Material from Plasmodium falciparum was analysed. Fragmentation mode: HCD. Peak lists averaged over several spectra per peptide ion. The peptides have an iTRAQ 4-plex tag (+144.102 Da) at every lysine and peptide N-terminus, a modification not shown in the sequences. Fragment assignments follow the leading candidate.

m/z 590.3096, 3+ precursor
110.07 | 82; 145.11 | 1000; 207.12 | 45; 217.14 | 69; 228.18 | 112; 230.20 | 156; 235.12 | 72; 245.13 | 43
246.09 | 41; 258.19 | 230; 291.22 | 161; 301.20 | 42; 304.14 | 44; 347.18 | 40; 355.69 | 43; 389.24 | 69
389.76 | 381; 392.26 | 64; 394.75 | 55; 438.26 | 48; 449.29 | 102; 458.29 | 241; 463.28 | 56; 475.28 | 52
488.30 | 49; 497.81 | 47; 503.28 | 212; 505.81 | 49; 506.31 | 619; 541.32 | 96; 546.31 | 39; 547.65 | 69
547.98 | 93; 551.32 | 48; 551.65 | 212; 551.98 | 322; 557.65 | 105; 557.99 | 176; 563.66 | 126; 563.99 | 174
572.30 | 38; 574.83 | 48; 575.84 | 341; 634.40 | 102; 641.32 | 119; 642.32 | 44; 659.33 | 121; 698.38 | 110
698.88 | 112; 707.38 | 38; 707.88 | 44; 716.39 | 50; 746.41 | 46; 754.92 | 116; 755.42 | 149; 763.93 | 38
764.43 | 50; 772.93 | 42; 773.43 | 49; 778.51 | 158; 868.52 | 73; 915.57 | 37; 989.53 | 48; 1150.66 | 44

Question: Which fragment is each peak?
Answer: immonium H 110.07; whole tag 145.11; a1+ 230.20; b1+ 258.19; y1+ 291.22; b2+ 389.24; y5++ 389.76; y2+ 392.26; y3+ 449.29; y6++ 458.29; a3+ 475.28; y4-H2O+ 488.30; y7-H2O++ 497.81; b3+ 503.28; y4+ 506.31; y8-H3PO4++ 541.32; precursor-H3PO4+++ 557.65; precursor-H3PO4+++ 13C 557.99; b4-H2O+ 572.30; b5-H3PO4+ 659.33; y11-H3PO4++ 707.38; y11-H3PO4++ 13C 707.88; y5+ 778.51; y6+ 915.57

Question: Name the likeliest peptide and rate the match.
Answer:
* IMNSS[Phospho]PHKGGTK 90%
* IMNS[Phospho]SPHKGGTK 10%

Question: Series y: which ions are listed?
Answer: y1, y2, y3, y4, y5 and y6.

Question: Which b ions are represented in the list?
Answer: b1, b2 and b3.

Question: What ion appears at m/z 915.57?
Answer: m/z 915.57 is assigned as y6+, that is, the last 6 residues (HKGGTK), charge 1+.